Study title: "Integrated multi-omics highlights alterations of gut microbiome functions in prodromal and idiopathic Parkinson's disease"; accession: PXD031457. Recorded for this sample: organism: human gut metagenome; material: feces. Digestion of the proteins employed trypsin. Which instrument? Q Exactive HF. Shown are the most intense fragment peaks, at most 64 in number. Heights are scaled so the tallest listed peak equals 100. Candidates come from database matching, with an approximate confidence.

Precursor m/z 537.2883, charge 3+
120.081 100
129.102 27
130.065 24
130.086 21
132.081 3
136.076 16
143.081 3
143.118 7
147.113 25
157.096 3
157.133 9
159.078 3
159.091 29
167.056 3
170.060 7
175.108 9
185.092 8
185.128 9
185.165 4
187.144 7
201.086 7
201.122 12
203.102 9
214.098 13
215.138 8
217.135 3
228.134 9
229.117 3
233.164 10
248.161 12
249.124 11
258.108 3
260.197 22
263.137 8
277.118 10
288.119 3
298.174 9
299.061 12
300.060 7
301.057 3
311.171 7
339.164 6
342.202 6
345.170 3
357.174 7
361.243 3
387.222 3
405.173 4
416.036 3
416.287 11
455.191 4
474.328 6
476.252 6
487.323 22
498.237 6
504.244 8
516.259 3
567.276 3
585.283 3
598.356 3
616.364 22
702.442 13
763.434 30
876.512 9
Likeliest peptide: TTLAESMLFEAGVIK
Estimated confidence: very strong
Mods: none; Theoretical neutral mass: 1608.8433 Da; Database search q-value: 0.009; Neutral mass: 1608.843 Da
Fragment ions:
m/z 120.081: immonium F
m/z 763.434: y7
m/z 129.102: y1-H2O
m/z 147.113: y1
m/z 260.197: y2
m/z 487.323: y5
m/z 616.364: y6
m/z 130.086: y1-NH3
m/z 416.287: y4
m/z 249.124: int(FE-CO)
m/z 277.118: int(FE)
m/z 298.174: b3-H2O
m/z 185.128: int(LA)
m/z 157.133: int(LA-CO)
m/z 876.512: y8
m/z 175.108: a2
m/z 228.134: int(AGV)
m/z 203.102: b2
m/z 215.138: int(TL)
m/z 185.092: b2-H2O
m/z 357.174: int(EAGV)
m/z 187.144: int(TL-CO)
m/z 201.086: int(AE)
m/z 405.173: int(FEAG)
m/z 598.356: y6-H2O
m/z 258.108: int(EAG)
m/z 157.096: int(GV)
m/z 288.119: int(AES)
m/z 387.222: b4
m/z 585.283: b6-H2O
m/z 516.259: b5